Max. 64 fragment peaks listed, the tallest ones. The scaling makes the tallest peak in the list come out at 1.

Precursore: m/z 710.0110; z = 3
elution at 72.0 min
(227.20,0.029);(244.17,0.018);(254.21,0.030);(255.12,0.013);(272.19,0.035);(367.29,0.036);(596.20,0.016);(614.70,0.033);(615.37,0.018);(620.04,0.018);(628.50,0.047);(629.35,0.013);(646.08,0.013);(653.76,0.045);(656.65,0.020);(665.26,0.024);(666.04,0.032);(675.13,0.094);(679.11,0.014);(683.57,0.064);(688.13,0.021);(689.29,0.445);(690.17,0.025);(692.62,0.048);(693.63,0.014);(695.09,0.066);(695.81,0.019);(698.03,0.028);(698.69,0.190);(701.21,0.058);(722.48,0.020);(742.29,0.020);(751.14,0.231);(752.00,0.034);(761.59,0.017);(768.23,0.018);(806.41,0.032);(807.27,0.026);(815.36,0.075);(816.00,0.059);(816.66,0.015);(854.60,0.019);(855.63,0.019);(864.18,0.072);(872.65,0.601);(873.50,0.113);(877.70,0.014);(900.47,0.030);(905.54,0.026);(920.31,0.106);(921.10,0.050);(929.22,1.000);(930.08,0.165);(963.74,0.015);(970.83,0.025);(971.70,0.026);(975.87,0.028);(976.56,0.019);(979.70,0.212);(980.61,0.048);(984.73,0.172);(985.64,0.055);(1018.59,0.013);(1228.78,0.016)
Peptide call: [Carbamidomethyl]-LTLNEGNTPLIHC[Carbamidomethyl]ENMSK
Confidence in the match: likely
Other candidates: none in contention
Precursor neutral mass: 2127.011 Da
Annotated peaks: b_2-18 = 254.21; b_2 = 272.19; b_3-18 = 367.29; y_10^2 = 614.70; b_5 = 628.50; b_5 13C = 629.35; y_11^2 = 665.26; y_12^2 = 722.48; y_13^2 = 751.14; y_14-18^2 = 806.41; y_14^2 = 815.36; y_15^2 = 872.65; b_8 = 900.47; y_7 = 905.54; y_16-18^2 or y_16-17^2 = 920.31; y_16^2 = 929.22; y_17^2 = 979.70

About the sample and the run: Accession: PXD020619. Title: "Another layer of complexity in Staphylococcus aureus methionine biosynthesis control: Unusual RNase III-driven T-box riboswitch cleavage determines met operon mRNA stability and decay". Species of origin: Staphylococcus aureus subsp. aureus str. Newman. Recorded for this sample: strain: Newman; material: cells; medium: chemically defined medium without methionine; treatment: methionine addition after methionine deprivation; dose: 10 mM methionine; time: 240 min after methionine addition; method: Orbitrap Elite, label-free. Proteolysis: trypsin. Tandem mass spectra were obtained by CID. Low-resolution MS/MS; allow 0.5 m/z on fragment masses.